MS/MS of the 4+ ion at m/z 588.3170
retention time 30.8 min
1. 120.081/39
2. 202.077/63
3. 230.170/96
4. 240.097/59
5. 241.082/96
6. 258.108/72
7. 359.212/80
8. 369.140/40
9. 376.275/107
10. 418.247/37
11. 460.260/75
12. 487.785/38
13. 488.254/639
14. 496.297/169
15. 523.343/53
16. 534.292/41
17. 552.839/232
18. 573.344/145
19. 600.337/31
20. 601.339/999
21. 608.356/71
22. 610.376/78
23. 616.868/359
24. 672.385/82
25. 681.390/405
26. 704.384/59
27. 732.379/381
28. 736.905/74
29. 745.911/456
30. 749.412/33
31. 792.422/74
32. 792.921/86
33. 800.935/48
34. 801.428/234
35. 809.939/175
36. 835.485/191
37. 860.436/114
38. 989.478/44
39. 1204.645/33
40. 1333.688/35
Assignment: (tmt)-EELMQEEQIRPQSFK(tmt)
Assignment confidence: confident
Modified residues: a TMT 6/10/11-plex tag on the N-terminus and a TMT 6/10/11-plex tag on K15; Elemental formula: C97[13C]8H170N24[15N]2O32S; Monoisotopic mass: 2349.2404 Da; Share of listed intensity explained: 91%; Bonds covered: 13 of 14; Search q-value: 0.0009; Protein: Holliday junction branch migration complex subunit RuvB (ruvB, A0A0N0IUI6); Location: 15-29; Neutral mass: 2349.239 Da; Cleavage: one end was not made by the enzyme
Assigned peaks:
1. 120.081/39 "immonium F"
2. 202.077/63 "none"
3. 230.170/96 "whole tag"
4. 240.097/59 "internal QE-H2O"
5. 241.082/96 "none"
6. 258.108/72 "internal QE"
7. 359.212/80 "b1"
8. 369.140/40 "none"
9. 376.275/107 "y1"
10. 418.247/37 "y5²⁺"
11. 460.260/75 "a2"
12. 487.785/38 "y6-NH3²⁺"
13. 488.254/639 "b2"
14. 496.297/169 "y6²⁺"
15. 523.343/53 "y2"
16. 534.292/41 "none"
17. 552.839/232 "y7²⁺"
18. 573.344/145 "a3"
19. 600.337/31 "none"
20. 601.339/999 "b3"
21. 608.356/71 "y8-NH3²⁺"
22. 610.376/78 "y3"
23. 616.868/359 "y8²⁺"
24. 672.385/82 "y9-H2O²⁺"
25. 681.390/405 "y9²⁺"
26. 704.384/59 "a4"
27. 732.379/381 "b4"
28. 736.905/74 "y10-H2O²⁺"
29. 745.911/456 "y10²⁺"
30. 749.412/33 "none"
31. 792.422/74 "none"
32. 792.921/86 "none"
33. 800.935/48 "y11-H2O²⁺"
34. 801.428/234 "y11-NH3²⁺"
35. 809.939/175 "y11²⁺"
36. 835.485/191 "y5"
37. 860.436/114 "b5"
38. 989.478/44 "b6"
39. 1204.645/33 "none"
40. 1333.688/35 "none"

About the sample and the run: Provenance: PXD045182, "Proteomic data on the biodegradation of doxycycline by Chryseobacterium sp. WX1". Organism: Chryseobacterium sp. P567. Sample details: strain: WX1; material: cells; time: 24 h; medium: doxycycline degradation medium. Peptides were produced with trypsin as the protease. Spectra from Orbitrap Exploris 480, fragmentation method HCD.